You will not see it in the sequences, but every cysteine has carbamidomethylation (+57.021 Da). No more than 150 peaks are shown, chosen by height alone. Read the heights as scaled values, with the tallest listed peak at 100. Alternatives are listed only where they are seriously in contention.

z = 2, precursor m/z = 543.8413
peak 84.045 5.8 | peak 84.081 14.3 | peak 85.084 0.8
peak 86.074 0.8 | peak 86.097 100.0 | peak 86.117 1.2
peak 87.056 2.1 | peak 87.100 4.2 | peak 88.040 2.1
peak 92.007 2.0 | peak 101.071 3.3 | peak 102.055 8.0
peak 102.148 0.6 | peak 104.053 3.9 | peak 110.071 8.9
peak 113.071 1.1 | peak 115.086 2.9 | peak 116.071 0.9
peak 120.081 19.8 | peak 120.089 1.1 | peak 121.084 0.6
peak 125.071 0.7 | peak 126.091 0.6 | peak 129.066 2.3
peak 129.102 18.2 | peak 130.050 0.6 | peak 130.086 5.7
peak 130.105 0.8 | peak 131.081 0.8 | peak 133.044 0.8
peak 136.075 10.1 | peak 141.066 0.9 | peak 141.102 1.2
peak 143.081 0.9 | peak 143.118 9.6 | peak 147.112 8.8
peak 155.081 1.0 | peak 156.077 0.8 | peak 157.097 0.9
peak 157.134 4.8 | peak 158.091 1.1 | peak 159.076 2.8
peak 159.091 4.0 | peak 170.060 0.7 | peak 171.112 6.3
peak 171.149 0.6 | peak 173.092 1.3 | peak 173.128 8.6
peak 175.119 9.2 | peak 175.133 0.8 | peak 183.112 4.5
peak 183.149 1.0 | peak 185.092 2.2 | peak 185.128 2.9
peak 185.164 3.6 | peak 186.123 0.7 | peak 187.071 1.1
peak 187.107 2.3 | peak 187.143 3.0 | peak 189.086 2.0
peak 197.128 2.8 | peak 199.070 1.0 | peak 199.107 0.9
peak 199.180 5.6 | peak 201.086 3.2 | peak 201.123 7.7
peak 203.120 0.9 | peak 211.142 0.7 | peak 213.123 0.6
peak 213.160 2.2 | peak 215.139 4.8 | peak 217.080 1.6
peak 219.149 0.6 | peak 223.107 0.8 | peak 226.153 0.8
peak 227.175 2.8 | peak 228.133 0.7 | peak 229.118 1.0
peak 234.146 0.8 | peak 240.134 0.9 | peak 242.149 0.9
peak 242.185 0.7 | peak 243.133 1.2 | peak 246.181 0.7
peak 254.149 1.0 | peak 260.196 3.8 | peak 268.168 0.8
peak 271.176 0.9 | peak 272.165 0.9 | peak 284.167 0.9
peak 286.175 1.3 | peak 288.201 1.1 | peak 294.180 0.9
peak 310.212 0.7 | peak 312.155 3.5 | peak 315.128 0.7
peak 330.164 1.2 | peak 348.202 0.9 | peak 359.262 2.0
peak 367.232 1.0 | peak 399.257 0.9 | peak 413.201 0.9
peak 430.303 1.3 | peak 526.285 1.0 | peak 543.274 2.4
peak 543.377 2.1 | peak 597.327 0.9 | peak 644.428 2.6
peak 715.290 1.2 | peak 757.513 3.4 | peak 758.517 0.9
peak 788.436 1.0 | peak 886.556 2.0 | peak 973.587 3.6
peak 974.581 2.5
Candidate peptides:
1. ISELTIAVLK (firm)
Modifications: none
Molecular formula: C50H91N11O15
Monoisotopic mass: 1085.6696 Da
Share of listed intensity explained: 65%
Bond coverage: 8 of 9
Protein match: fructose-bisphosphate aldolase (PANT1444_LOCUS10603, A0A7S0EM56)
Measured neutral mass: 1085.668 Da
Assignments: 84.045 [imm. E-H2O]; 84.081 [imm. K-NH3]; 85.084 [imm. K-NH3 M+1]; 86.097 [imm. L/I]; 87.100 [imm. L/I M+1]; 102.055 [imm. E]; 129.102 [y1-H2O]; 130.086 [y1-NH3]; 130.105 [y1-H2O M+1]; 143.118 [internal AV-CO]; 147.112 [y1]; 157.134 [internal IA-CO]; 171.112 [internal AV]; 173.128 [a2]; 183.112 [b2-H2O]; 185.128 [internal IA]; 185.164 [internal VL-CO]; 187.143 [internal LT-CO]; 189.086 [internal SE-CO]; 197.128 [internal LT-H2O]; 199.070 [internal SE-H2O]; 201.123 [b2]; 213.160 [internal VL]; 215.139 [internal LT]; 217.080 [internal SE]; 242.185 [y2-H2O]; 243.133 [internal EL]; 260.196 [y2]; 286.175 [internal TIA]; 312.155 [b3-H2O]; 330.164 [b3]; 359.262 [y3]; 399.257 [internal LTIA]; 430.303 [y4]; 526.285 [b5-H2O]; 644.428 [y6]; 757.513 [y7]; 758.517 [y7 M+1]; 886.556 [y8]; 973.587 [y9]

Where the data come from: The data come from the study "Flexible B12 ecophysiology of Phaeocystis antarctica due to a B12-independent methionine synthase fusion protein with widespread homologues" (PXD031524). Organism of origin: Phaeocystis antarctica. Protease for the digest: trypsin. The instrument used was Q Exactive.